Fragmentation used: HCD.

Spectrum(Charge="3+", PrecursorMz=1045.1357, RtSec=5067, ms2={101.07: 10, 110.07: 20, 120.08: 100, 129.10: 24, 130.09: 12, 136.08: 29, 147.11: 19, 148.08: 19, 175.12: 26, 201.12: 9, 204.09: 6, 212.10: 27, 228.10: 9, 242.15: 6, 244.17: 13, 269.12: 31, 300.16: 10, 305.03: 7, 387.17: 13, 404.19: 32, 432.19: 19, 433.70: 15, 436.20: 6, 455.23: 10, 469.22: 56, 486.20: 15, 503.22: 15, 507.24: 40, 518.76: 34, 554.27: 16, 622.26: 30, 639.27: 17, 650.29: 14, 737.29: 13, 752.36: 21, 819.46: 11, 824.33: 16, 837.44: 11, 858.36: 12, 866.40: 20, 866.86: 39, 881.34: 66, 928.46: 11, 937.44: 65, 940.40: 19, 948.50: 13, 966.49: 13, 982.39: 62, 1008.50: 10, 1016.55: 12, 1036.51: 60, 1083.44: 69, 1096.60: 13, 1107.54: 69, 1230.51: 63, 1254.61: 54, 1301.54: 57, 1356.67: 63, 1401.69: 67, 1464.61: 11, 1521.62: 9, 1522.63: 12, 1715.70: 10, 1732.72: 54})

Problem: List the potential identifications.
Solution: IGHESDINAVAFFPNGYAFTTGSDDATC[Carbamidomethyl]R
Conf.: secure, 99%

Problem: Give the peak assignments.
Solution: y1 at 175.12, y3 at 436.20, y4 at 507.24, y5 at 622.26, y6 at 737.29, y8 at 881.34, y9 at 982.39, y10 at 1083.44, y11 at 1230.51, y12 at 1301.54, y13 at 1464.61, y14 at 1521.62, y16 at 1732.72, y16++ at 866.86, y17++ at 940.40, b6 at 639.27, b7 at 752.36, b8 at 866.40, b8++ at 433.70, b9 at 937.44, b9++ at 469.22, b10 at 1036.51, b10++ at 518.76, b11 at 1107.54, b11++ at 554.27, b12 at 1254.61, b13 at 1401.69, y16-NH3 at 1715.70, y16-NH3++ at 858.36, PN internal at 212.10, AVA internal at 242.15, PNG internal at 269.12, PNGY internal at 432.19, PNGYA internal at 503.22, PNGYAF internal at 650.29, imm H at 110.07, imm F at 120.08, imm Y at 136.08, y14 13C at 1522.63

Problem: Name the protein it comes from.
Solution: Guanine nucleotide-binding protein G(I)/G(S)/G(T) subunit beta-2 (GNB2, P62879), residues 223 to 251.